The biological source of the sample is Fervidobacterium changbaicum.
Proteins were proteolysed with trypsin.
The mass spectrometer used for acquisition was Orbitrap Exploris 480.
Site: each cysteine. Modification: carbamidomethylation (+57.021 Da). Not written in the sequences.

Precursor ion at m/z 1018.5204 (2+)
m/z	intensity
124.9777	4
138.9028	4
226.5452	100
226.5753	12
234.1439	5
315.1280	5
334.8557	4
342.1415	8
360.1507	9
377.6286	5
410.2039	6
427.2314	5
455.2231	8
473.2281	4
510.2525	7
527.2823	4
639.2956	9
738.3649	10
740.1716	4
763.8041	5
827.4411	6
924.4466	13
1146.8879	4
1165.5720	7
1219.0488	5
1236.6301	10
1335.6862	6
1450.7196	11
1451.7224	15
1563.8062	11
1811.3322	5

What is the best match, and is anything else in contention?
GSNTLLDVAQLWVEEFSK (confident)

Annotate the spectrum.
y2 +SK = 234.14 | y4 +EF = 510.25 | y5 +E = 639.30 | y6 +V = 738.36 | y7 +W = 924.45 | y9 +QL = 1165.57 | y10 +A = 1236.63 | y11 +V = 1335.69 | y12 +D = 1450.72 | y13 +L = 1563.81 | b4 = 360.15 | b5 +L = 473.23 | b4-H2O = 342.14 | b5-H2O = 455.22 | y12 13C = 1451.72